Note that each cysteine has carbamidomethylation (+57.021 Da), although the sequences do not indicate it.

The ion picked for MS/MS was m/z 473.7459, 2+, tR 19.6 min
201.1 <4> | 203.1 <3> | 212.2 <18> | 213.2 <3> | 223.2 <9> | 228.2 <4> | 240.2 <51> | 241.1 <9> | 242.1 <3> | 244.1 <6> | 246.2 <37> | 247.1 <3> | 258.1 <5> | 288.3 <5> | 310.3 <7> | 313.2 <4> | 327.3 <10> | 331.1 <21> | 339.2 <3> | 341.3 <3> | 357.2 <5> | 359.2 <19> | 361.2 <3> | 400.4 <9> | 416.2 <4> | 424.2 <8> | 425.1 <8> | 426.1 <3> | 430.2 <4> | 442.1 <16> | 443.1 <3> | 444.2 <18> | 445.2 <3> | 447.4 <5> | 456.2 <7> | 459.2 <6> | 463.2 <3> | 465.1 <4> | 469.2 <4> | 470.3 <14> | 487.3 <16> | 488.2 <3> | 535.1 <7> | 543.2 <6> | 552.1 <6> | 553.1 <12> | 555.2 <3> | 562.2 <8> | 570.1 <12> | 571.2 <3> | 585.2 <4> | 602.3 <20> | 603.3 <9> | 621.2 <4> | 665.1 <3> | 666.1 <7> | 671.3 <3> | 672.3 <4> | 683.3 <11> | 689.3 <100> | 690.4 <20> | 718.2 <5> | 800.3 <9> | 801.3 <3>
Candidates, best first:
* EQSDQLVK 0.99
PTMs: none
Cleavages seen: 6 of 7
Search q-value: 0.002
Species: Bacillus subtilis
Measured neutral mass: 945.477 Da
Annotation: 240.2 is b2-H2O | 246.2 is y2 | 258.1 is b2 | 341.3 is y3-H2O | 359.2 is y3 | 442.1 is b4-H2O | 470.3 is y4-NH3 | 487.3 is y4 | 488.2 is y4 iso1 | 570.1 is b5-H2O | 602.3 is y5 | 603.3 is y5 iso1 | 671.3 is y6-H2O | 672.3 is y6-NH3 | 683.3 is b6-H2O | 689.3 is y6 | 690.4 is y6 iso1 | 800.3 is b7 | 801.3 is b7 iso1

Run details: The biological material was derived from Bacillus subtilis subsp. subtilis NCIB 3610 = ATCC 6051 = DSM 10. Cell pellets lysed in 6 M guanidine HCl with heating, methanol precipitation, reduction/alkylation (TCEP/CAA) in urea, overnight trypsin digestion, Strata-X desalting; peptides analysed by nanoLC-MS/MS on Orbitrap instruments. Conditions of this sample: strain: NCIB 3610; material: pellicle biofilm cells; time: 28 h. Cleavage enzyme: trypsin. MS/MS fragmentation: HCD. Fragments were measured at unit resolution, so match them within 0.5 m/z.